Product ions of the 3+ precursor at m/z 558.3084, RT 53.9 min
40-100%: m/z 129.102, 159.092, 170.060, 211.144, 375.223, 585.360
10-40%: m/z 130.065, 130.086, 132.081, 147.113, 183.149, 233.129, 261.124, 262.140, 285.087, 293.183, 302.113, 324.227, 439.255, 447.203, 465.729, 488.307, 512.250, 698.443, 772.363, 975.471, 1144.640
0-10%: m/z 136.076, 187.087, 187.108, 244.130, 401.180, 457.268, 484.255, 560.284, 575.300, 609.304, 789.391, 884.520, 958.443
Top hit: WDVKPYWLPILDK (almost certain, 99%)
Modifications: none | Formula: C84H121N17O19 | Precursor error: +0.5 ppm | Bond coverage: 10 of 12 | Order not fixed by the main ion series: W1-D2, P5-Y6
Assigned peaks: 129.102 y1-18 | 130.086 y1-17 | 136.076 imm Y | 147.113 y1 | 159.092 imm W | 183.149 int(LP-28) | 211.144 int(LP) | 233.129 int(PY-28) | 244.130 y2-18 | 261.124 int(PY) | 262.140 y2 | 293.183 y5(2+) | 302.113 b2 | 324.227 int(LPI) | 375.223 y3 | 401.180 b3 | 439.255 int(PILD) | 447.203 int(PYW) | 488.307 y4 | 512.250 b4-17 | 560.284 int(PYWL) | 575.300 int(KPYW) | 585.360 y5 | 609.304 b5-17 | 698.443 y6 | 772.363 b6-17 | 789.391 b6 | 884.520 y7 | 958.443 b7-17 | 975.471 b7 | 1144.640 y9

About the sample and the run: Proteolytic enzyme: trypsin. The spectra were recorded on Q Exactive.